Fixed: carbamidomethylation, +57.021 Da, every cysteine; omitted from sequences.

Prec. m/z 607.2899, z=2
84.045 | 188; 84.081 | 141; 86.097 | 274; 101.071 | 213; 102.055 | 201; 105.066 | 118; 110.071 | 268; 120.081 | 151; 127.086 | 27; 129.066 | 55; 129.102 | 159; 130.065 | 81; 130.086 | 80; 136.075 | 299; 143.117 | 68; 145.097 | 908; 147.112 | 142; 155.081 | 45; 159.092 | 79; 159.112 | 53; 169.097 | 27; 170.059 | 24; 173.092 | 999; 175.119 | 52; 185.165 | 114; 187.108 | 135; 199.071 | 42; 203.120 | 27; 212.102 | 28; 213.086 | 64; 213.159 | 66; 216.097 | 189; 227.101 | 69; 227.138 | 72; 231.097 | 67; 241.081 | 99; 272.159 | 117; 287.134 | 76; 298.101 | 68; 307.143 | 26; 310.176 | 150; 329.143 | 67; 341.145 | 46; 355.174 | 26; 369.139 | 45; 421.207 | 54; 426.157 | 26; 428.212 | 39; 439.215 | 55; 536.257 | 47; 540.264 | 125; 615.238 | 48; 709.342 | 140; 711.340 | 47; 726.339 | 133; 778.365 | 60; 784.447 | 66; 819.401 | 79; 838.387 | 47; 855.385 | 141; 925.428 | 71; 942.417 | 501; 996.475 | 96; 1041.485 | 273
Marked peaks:
  147.112 y1+ +K
  310.176 y2+ +Y
  439.215 y3+ +E
  540.264 y4+ +T
  726.339 y5+ +W
  855.385 y6+ +E
  942.417 y7+ +S
  1041.485 y8+ +V
  173.092 b2+ +TA
  272.159 b3+ +V
  129.102 y1-H2O+
  130.086 y1-NH3+
  421.207 y3-H2O+
  155.081 b2-H2O+
  145.097 a2+
  159.112 int(VS-CO)
  169.097 int(VS-H2O)
  187.108 int(VS)
  213.086 int(TE-H2O)
  231.097 int(TE)
  84.045 immonium E-H2O
  84.081 immonium K-NH3
  102.055 immonium E
  136.075 immonium Y
  159.092 immonium W
Best candidate: TAVSEWTEYK (99%)
Monoisotopic mass: 1212.5663 Da | Precursor error: -0.8 ppm | Intensity explained: 62% | Taxon: Homo sapiens | Observed mass: 1212.565 Da | Order not shown by the fragments: T1-A2

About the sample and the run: Sample origin: Homo sapiens. The sample: strain: K562; treatment: none (nuclear proteome); extract: nuclear extract, FASP digest; method: label-free, SAX fractionation; fraction: SAX pH 5. MS/MS fragmentation: HCD.